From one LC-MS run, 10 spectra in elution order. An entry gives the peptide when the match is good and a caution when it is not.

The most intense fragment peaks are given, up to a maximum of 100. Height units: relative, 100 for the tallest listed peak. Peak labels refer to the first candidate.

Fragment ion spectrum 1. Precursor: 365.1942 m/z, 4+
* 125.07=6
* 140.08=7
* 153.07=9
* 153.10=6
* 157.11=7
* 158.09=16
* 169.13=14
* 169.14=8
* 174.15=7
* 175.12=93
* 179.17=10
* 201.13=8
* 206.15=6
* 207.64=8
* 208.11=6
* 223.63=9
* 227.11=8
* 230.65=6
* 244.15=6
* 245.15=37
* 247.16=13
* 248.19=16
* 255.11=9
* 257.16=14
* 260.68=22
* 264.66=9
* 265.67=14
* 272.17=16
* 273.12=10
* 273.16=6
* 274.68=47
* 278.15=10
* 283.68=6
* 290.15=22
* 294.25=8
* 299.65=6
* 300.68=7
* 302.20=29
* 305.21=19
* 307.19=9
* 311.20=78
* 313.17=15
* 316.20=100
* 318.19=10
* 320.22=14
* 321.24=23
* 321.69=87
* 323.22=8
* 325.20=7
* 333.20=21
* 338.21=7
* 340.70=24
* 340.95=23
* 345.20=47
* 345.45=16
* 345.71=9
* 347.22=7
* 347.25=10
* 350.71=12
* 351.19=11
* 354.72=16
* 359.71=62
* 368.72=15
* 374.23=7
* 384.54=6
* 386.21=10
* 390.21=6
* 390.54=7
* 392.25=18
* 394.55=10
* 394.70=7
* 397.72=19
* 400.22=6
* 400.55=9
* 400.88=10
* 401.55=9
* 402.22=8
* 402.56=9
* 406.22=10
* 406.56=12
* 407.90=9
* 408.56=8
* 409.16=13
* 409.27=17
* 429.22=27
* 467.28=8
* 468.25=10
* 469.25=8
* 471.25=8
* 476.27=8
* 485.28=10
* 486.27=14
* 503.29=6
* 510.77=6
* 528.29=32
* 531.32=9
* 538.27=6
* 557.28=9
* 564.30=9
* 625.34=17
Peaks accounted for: y1 (175.12) | y2 (290.15) | y3 2+ (223.63) | y4 2+ (273.16) | y5 2+ (321.69) | b1 (392.25) | b2 2+ (274.68) | b3 2+ (318.19) | y1-H2O (157.11) | y1-NH3 (158.09) | y2-NH3 (273.12) | y3-NH3 (429.22) | y4-NH3 (528.29) | y5-NH3 (625.34) | y5-NH3 2+ (313.17) | b2-NH3 (531.32) | b2-H2O 2+ (265.67) | b4-H3PO4 2+ (359.71) | precursor-H3PO4 4+ (340.70) | int(PVRD) (468.25) | tag ion (305.21) | precursor-H3PO4 4+ M+1 (340.95)
Call: [+304.2071]-SRST[+79.9663]PVRDR
Chance of being right: 85%
Other contenders: [+304.2071]-SRS[+79.9663]TPVRDR (confidence 15%)
Elemental formula: C50[13C]7H102N19[15N]2O21P; Share of listed intensity explained: 36%; Backbone bonds with an ion: 8 of 8

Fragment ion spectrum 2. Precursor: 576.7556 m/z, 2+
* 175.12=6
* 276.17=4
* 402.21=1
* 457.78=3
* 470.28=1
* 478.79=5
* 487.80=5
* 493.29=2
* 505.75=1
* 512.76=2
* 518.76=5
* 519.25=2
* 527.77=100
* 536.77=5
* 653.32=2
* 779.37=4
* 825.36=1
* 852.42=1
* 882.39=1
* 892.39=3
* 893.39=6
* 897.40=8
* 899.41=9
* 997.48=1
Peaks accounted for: y1 (175.12) | y2 (276.17) | b2 (493.29) | b3 (653.32) | y4-H3PO4 (402.21) | b5-H3PO4 (779.37) | precursor-H3PO4 2+ (527.77)
Call: [+304.2071]-STC[+57.0215]GS[+79.9663]TR
Chance of being right: 95%
Elemental formula: C35[13C]7H75N12[15N]2O19PS; Share of listed intensity explained: 66%; Backbone bonds with an ion: 4 of 6

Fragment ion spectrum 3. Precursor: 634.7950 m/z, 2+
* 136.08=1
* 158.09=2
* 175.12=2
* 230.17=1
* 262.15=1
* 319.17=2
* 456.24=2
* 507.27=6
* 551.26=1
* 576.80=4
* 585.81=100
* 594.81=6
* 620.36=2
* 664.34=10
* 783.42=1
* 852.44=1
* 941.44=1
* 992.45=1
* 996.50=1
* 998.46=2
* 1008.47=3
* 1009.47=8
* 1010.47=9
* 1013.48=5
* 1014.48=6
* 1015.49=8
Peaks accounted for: y1 (175.12) | y3 (319.17) | b2 (507.27) | b3 (620.36) | b4 (783.42) | y1-NH3 (158.09) | y5-H3PO4 (551.26) | y6-H3PO4 (664.34) | b5-H3PO4 (852.44) | b7-H3PO4 (996.50) | precursor-H3PO4 2+ (585.81) | Imm-Y (136.08)
Call: [+304.2071]-SDLYS[+79.9663]SGR
Chance of being right: 95%
Elemental formula: C44[13C]7H83N12[15N]2O21P; Share of listed intensity explained: 70%; Backbone bonds with an ion: 5 of 7

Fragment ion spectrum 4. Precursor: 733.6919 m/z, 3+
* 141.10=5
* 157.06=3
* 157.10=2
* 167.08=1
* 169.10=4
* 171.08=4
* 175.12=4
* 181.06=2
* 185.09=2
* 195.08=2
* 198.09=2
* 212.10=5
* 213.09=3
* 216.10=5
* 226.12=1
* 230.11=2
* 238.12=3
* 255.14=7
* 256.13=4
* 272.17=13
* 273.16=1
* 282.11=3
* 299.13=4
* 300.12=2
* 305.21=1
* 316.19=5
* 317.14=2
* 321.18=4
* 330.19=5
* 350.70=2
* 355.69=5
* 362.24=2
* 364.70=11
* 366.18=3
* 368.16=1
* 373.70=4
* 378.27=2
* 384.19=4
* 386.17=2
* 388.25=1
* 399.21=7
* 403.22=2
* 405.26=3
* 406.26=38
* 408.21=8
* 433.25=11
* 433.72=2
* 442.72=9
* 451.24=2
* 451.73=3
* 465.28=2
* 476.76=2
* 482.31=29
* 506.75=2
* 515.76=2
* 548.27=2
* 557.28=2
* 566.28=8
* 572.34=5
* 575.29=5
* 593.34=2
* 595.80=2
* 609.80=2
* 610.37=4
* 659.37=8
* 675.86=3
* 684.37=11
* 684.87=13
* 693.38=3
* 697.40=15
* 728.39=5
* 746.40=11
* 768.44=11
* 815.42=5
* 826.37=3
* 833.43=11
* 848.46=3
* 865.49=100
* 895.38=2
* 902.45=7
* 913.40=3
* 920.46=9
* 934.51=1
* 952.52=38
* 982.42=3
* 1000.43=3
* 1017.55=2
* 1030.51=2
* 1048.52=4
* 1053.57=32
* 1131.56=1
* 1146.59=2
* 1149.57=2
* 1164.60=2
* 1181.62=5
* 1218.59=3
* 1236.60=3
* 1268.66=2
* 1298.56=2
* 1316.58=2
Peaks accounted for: y1 (175.12) | y2 (272.17) | y4 (482.31) | y5 (610.37) | y6 (697.40) | y7 (768.44) | y8 (865.49) | y8 2+ (433.25) | y9 (952.52) | y9 2+ (476.76) | y10 (1053.57) | y11 (1181.62) | y12 (1268.66) | b1 (406.26) | y2-NH3 (255.14) | y4-NH3 (465.28) | y5-NH3 (593.34) | y8-NH3 (848.46) | y9-H2O (934.51) | y11-NH3 (1164.60) | b3-H3PO4 (572.34) | b4-H3PO4 (659.37) | b5-H3PO4 (746.40) | b5-H2O (826.37) | b6-H3PO4 (833.43) | b6-H2O (913.40) | b7-H3PO4 (920.46) | b7-H2O (1000.43) | b8-H3PO4 (1048.52) | b9-H3PO4 (1149.57) | b10-H3PO4 (1236.60) | b10-H2O (1316.58) | a1 (378.27) | int(PA-CO) (141.10) | int(SP-CO) (157.10) | int(SP-H2O) (167.08) | int(PA) (169.10) | int(SP) (185.09) | int(SQ-H2O) (198.09) | int(QT-H2O) (212.10) | int(SQ) (216.10) | int(QP) (226.12) | int(QT) (230.11) | int(SPA-H2O) (238.12) | int(SPA) (256.13) | int(SQT-H2O) (299.13) | int(SQT) (317.14) | int(PASQ) (384.19) | tag ion (305.21)
Call: [+304.2071]-TPS[+79.9663]SSSSQTSPASQPLPR
Chance of being right: 75%
Other contenders: [+304.2071]-TPSS[+79.9663]SSSQTSPASQPLPR (confidence 15%)

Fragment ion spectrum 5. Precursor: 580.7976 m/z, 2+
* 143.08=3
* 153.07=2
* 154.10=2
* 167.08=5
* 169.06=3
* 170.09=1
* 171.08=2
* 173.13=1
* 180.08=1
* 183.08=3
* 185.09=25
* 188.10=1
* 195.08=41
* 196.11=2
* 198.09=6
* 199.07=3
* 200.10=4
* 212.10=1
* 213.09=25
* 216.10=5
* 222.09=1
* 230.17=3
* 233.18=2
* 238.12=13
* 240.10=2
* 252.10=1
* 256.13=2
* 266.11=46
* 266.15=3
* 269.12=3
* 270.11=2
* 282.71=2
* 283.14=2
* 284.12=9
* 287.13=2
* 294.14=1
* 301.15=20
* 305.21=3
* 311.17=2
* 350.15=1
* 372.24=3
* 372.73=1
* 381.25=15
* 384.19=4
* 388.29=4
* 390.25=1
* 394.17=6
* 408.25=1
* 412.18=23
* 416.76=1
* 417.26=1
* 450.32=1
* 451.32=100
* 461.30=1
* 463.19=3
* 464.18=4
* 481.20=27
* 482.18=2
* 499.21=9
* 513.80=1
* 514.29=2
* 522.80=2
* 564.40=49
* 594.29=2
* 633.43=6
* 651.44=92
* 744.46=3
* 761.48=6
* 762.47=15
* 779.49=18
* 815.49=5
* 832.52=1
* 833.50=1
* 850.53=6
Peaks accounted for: y1 (451.32) | y2 (564.40) | y3 (651.44) | y4 (779.49) | y4 2+ (390.25) | y5 (850.53) | y3-H2O (633.43) | y4-H2O (761.48) | y4-NH3 (762.47) | y4-H2O 2+ (381.25) | y5-H2O (832.52) | y5-NH3 (833.50) | y5-H2O 2+ (416.76) | y5-NH3 2+ (417.26) | b2-H3PO4 (213.09) | b3-H3PO4 (284.12) | b4-H3PO4 (412.18) | b5-H3PO4 (499.21) | int(QS-CO) (188.10) | int(QS-H2O) (198.09) | int(AQ) (200.10) | int(QS) (216.10) | int(AQS-H2O) (269.12) | int(TAQ-H2O) (283.14) | int(AQS) (287.13) | int(TAQ) (301.15) | tag ion (305.21)
Call: [+42.0106]-S[+79.9663]TAQSLK[+304.2071]
Chance of being right: 70%
Other contenders: [+42.0106]-ST[+79.9663]AQSLK[+304.2071] (confidence 25%)

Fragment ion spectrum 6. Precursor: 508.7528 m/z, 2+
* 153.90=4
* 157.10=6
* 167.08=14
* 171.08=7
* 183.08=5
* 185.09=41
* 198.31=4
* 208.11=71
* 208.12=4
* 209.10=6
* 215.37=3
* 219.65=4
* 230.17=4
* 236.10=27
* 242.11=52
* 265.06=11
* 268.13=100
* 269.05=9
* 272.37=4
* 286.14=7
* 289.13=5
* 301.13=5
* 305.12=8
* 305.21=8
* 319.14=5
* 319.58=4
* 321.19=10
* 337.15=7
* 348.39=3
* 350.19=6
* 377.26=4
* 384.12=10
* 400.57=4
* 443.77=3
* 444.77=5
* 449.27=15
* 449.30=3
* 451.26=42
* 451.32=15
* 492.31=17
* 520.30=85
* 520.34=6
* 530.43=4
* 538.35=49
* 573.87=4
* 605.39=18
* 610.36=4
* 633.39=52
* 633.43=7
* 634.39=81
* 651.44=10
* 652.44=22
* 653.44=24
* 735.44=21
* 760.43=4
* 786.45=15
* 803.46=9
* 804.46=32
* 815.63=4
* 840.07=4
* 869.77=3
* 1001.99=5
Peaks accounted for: y3 (384.12) | b2 (449.27) | b3 (520.30) | b4 (633.39) | y2-H3PO4 (185.09) | y2-H2O (265.06) | y3-H3PO4 (286.14) | b6-H3PO4 (803.46) | a3 (492.31) | a4 (605.39) | tag ion (305.21)
Call: [+304.2071]-SGAITS[+79.9663]P
Chance of being right: 90%
Elemental formula: C34[13C]7H71N8[15N]2O17P; Share of listed intensity explained: 27%; Backbone bonds with an ion: 3 of 6

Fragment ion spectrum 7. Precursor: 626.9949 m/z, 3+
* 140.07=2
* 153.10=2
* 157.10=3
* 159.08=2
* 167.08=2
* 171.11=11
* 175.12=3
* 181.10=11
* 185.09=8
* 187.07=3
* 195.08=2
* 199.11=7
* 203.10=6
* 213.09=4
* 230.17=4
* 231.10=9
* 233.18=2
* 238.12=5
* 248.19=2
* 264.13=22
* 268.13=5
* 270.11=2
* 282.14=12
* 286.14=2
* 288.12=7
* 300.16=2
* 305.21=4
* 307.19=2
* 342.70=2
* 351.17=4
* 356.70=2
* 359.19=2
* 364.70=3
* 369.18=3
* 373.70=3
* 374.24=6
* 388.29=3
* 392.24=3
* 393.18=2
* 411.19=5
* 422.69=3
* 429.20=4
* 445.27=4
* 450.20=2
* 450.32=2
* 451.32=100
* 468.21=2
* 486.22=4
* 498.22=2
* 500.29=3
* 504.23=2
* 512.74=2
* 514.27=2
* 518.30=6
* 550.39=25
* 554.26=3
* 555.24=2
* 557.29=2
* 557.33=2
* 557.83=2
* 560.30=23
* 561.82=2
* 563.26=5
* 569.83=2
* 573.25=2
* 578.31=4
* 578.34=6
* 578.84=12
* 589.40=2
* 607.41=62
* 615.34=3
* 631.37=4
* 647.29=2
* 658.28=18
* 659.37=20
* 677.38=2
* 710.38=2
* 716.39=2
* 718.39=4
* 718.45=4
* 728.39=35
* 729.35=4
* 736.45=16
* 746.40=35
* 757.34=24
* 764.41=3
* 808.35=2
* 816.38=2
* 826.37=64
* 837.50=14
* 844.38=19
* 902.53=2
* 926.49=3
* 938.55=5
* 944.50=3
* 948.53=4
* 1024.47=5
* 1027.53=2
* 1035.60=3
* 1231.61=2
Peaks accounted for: y1 (451.32) | y2 (550.39) | y3 (607.41) | y4 (736.45) | y5 (837.50) | y6 (938.55) | y7 (1035.60) | y7 2+ (518.30) | y8 2+ (561.82) | b3 (658.28) | b4 (757.34) | b5 (844.38) | y3-H2O (589.40) | b2-H3PO4 (445.27) | b3-H3PO4 (560.30) | b4-H3PO4 (659.37) | b5-H3PO4 (746.40) | b5-H2O (826.37) | b7-H3PO4 (944.50) | b7-H2O (1024.47) | b10-H3PO4 (1231.61) | a4 (729.35) | a5 (816.38) | int(GV) (157.10) | int(AD-CO) (159.08) | int(SP-H2O) (167.08) | int(PT-CO) (171.11) | int(PT-H2O) (181.10) | int(SP) (185.09) | int(AD) (187.07) | int(PT) (199.11) | int(TT) (203.10) | int(TE-H2O) (213.09) | int(TE) (231.10) | int(TEG-H2O) (270.11) | int(PTT-H2O) (282.14) | int(ADV) (286.14) | int(TEG) (288.12) | int(PTT) (300.16) | int(PTTE) (429.20) | int(PTTEG) (486.22) | tag ion (305.21)
Call: [+304.2071]-S[+79.9663]ADVSPTTEGVK[+304.2071]
Chance of being right: 99%
Elemental formula: C65[13C]14H134N15[15N]4O30P; Share of listed intensity explained: 71%; Backbone bonds with an ion: 9 of 11

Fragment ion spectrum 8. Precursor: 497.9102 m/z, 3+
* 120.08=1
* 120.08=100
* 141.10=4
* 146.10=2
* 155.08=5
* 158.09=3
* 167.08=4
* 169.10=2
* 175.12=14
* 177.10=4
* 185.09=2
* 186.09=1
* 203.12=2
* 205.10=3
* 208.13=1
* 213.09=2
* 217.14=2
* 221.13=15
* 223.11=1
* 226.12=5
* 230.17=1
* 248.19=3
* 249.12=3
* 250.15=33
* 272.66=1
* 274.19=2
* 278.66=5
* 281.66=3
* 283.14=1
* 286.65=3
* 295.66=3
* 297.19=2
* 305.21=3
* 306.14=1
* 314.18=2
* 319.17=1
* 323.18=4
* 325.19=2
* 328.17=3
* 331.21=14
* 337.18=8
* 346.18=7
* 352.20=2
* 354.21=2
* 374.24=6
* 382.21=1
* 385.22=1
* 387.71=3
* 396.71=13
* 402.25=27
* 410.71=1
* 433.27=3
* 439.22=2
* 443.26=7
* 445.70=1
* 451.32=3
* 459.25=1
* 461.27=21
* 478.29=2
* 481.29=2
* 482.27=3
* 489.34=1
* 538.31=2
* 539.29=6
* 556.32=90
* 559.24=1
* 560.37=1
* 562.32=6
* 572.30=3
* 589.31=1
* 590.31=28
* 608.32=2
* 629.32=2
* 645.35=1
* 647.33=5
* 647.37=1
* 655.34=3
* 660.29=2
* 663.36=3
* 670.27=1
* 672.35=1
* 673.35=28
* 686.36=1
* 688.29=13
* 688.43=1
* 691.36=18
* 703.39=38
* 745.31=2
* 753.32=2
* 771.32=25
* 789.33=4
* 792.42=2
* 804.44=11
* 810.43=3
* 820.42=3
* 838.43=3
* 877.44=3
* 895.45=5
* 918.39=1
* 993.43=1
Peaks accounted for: y1 (175.12) | y2 (274.19) | y3 (331.21) | y4 (402.25) | y5 2+ (250.15) | y6 (556.32) | y6 2+ (278.66) | y7 (703.39) | y7 2+ (352.20) | y8 (804.44) | b2 (559.24) | b3 (688.29) | b4 (789.33) | b6 (993.43) | y1-NH3 (158.09) | y4-NH3 (385.22) | y5-NH3 (482.27) | y6-NH3 (539.29) | y7-NH3 (686.36) | b2-H3PO4 (461.27) | b3-H3PO4 (590.31) | b3-H2O (670.27) | b4-H3PO4 (691.36) | b4-H2O (771.32) | b5-H3PO4 (838.43) | b5-H2O (918.39) | b6-H3PO4 (895.45) | a3 (660.29) | int(PA-CO) (141.10) | int(GP) (155.08) | int(PA) (169.10) | int(FG-CO) (177.10) | int(FG) (205.10) | int(TF-CO) (221.13) | int(GPA) (226.12) | int(TF) (249.12) | int(GPAG) (283.14) | int(TFG) (306.14) | int(PAGV) (325.19) | Imm-F (120.08) | tag ion (305.21)
Call: [+304.2071]-S[+79.9663]SETFGPAGVR
Chance of being right: 90%
Other contenders: [+304.2071]-SS[+79.9663]ETFGPAGVR (confidence 10%)
Elemental formula: C55[13C]7H100N15[15N]2O23P; Share of listed intensity explained: 74%; Backbone bonds with an ion: 9 of 10

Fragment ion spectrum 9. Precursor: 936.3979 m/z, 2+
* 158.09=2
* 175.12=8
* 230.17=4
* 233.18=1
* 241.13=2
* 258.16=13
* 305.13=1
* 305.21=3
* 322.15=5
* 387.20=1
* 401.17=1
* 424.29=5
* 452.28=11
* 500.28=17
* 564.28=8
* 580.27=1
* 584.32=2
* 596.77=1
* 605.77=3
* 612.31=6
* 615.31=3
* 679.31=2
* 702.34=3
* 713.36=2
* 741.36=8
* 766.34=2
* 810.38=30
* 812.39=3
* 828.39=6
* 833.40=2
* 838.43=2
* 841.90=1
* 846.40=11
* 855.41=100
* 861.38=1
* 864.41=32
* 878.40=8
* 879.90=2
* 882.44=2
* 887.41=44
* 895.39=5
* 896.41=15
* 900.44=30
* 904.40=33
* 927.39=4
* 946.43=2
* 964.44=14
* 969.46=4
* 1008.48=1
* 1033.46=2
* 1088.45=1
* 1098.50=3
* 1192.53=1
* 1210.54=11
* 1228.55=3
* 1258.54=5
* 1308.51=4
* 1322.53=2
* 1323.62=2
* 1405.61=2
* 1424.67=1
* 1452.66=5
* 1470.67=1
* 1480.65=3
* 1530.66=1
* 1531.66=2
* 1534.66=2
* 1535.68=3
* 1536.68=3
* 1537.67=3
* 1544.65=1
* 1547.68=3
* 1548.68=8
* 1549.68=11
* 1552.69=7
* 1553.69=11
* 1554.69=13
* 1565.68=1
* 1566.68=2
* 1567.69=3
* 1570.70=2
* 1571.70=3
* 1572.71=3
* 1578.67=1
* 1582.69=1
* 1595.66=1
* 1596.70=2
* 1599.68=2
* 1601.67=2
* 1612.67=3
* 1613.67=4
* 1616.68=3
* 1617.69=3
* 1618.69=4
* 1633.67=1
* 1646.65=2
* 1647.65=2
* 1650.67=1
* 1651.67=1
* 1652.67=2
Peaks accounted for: y1 (175.12) | y2 (322.15) | y4 (564.28) | y5 (679.31) | y6 (766.34) | y8 (964.44) | b1 (452.28) | b2 (612.31) | b3 (741.36) | b8 (1308.51) | y1-NH3 (158.09) | y2-CH4SO (258.16) | y2-NH3 (305.13) | y3-CH4SO (387.20) | y4-CH4SO (500.28) | y5-CH4SO (615.31) | y6-CH4SO (702.34) | y8-CH4SO (900.44) | y8-H2O (946.43) | y9-H3PO4 (1033.46) | y11-H3PO4 (1322.53) | b4-H3PO4 (810.38) | b6-H3PO4 (1008.48) | b6-H2O (1088.45) | b8-H3PO4 (1210.54) | b9-H3PO4 (1323.62) | b10-H3PO4 (1452.66) | b11-CH4SO (1633.67) | a1 (424.29) | a2 (584.32) | a3 (713.36) | precursor-H3PO4 2+ (887.41) | precursor-CH4SO 2+ (904.40) | precursor-H2O 2+ (927.39) | int(PTSD) (401.17) | tag ion (305.21)
Call: [+304.2071]-FC[+57.0215]ES[+79.9663]PTSDLEM[+15.9949]R
Chance of being right: 98%
Elemental formula: C68[13C]7H120N17[15N]2O30PS2; Share of listed intensity explained: 46%; Backbone bonds with an ion: 9 of 11

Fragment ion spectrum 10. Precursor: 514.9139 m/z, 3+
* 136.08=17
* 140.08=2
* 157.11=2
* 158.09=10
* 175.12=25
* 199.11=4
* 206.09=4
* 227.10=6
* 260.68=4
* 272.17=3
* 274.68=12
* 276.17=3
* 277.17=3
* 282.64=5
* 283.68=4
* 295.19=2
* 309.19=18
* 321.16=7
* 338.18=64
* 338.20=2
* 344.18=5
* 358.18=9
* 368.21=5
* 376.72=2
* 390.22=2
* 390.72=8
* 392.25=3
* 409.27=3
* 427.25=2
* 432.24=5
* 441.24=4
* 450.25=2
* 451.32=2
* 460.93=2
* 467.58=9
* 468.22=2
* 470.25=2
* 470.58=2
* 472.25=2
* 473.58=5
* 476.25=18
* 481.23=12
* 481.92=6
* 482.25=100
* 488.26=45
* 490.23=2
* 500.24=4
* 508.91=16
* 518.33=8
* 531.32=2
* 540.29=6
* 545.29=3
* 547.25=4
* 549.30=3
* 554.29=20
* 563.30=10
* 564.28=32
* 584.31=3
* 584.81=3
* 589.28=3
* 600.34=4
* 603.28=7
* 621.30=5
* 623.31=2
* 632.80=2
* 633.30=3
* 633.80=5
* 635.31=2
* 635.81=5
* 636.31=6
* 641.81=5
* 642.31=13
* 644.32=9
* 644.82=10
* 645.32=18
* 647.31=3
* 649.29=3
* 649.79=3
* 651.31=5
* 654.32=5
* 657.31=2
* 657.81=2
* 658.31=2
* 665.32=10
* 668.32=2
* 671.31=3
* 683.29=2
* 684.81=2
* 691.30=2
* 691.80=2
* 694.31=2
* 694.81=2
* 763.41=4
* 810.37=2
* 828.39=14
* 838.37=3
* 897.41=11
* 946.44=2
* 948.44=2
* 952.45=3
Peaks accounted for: y1 (175.12) | y2 (338.18) | y4 (564.28) | y4 2+ (282.64) | y5 (665.32) | y6 (828.39) | b1 (392.25) | b2 2+ (274.68) | b3 2+ (358.18) | b5 2+ (490.23) | b7 2+ (603.28) | b8 2+ (684.81) | y1-H2O (157.11) | y1-NH3 (158.09) | y2-NH3 (321.16) | y4-NH3 (547.25) | y5-H2O (647.31) | y6-H2O (810.37) | y7-H3PO4 (897.41) | b2-NH3 (531.32) | b3-H3PO4 2+ (309.19) | b4-H3PO4 2+ (390.72) | b5-H3PO4 2+ (441.24) | b5-H2O 2+ (481.23) | b7-H3PO4 2+ (554.29) | precursor-H3PO4 3+ (482.25) | precursor-H2O 3+ (508.91) | int(TP) (199.11) | int(PE) (227.10) | Imm-Y (136.08)
Call: [+304.2071]-SRS[+79.9663]YTPEYR
Chance of being right: 99%
Elemental formula: C58[13C]7H101N16[15N]2O23P; Share of listed intensity explained: 57%; Backbone bonds with an ion: 7 of 8

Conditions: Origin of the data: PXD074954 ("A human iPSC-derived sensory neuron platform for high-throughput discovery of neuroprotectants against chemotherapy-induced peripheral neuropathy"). This sample is of Homo sapiens origin. SDS lysis, reduction/alkylation, methanol/chloroform precipitation, Lys-C/trypsin digestion, Fe-NTA phosphopeptide enrichment, TMTpro 18plex labelling, high-pH reversed-phase fractionation into 24 fractions, LC-MS/MS on Orbitrap Ascend. Sample details: run type: fraction series; extract: Fe-NTA phosphopeptide enrichment; fraction: 9. The enzyme used for digestion was trypsin. Acquisition: HCD on Orbitrap Ascend.